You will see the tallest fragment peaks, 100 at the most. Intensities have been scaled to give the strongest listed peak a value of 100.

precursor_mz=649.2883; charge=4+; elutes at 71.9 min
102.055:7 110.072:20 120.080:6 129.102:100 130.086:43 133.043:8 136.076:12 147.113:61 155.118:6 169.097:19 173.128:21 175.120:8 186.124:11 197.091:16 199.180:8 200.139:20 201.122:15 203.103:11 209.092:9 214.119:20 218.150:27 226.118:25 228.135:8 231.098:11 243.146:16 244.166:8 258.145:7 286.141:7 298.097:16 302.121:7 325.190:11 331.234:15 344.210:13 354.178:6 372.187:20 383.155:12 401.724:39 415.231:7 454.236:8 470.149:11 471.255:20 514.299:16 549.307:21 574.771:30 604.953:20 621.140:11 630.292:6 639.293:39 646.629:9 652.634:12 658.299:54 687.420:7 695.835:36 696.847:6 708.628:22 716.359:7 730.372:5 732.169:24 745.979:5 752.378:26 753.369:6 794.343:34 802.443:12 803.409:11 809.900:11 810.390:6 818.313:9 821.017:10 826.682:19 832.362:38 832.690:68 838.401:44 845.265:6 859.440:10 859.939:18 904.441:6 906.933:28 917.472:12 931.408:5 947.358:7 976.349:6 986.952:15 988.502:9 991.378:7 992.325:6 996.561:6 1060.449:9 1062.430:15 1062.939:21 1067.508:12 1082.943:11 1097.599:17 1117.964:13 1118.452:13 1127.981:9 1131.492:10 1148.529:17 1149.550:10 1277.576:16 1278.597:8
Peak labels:
imm E 102.055
imm H 110.072
y1-H2O 129.102
y1-NH3 130.086
imm C(cam) 133.043
y1 147.113
a2 186.124
b2-NH3 197.091
y2-H2O 200.139
y2-NH3 201.122
b2 214.119
y2 218.150
int. NK 243.146
int. KE 258.145
int. GDL 286.141
int. C(cam)H 298.097
b3-NH3 325.190
y3 331.234
y6++ 344.210
int. NKE-H2O 354.178
int. NKE 372.187
y7++ 401.724
b4-NH3 454.236
int. C(cam)HGD 470.149
b4 471.255
y10++ 574.771
y16+++ 604.953
y11-H2O++ 630.292
y11++ 639.293
y17+++ 658.299
y6 687.420
y12++ 695.835
y18+++ 708.628
y13++ 752.378
y20+++ 794.343
y7 802.443
y14++ 809.900
y21+++ 832.362
y21+++ iso1 832.690
y15++ 838.401
y16++ 906.933
y8 917.472
b8 976.349
y17++ 986.952
y9 988.502
y18++ 1062.430
y18++ iso1 1062.939
y19-H2O++ 1117.964
y19-NH3++ 1118.452
y10 1148.529
y11 1277.576
Suggested sequence: VNKEC(triox)C(cam)HGDLLEC(cam)ADDRAELAK
Confidence: 0.90
PTMs: trioxidation on C5, carbamidomethylation on C6 and carbamidomethylation on C13; Calculated mass: 2593.1207 Da; Intensity explained: 69%; Bonds covered: 18 of 21; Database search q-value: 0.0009; Source protein: Albumin (Alb, P07724); Residues: 265-286; Observed mass: 2593.124 Da

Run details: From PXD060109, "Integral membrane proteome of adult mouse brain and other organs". The specimen is from Mus musculus. The proteins had been digested by trypsin.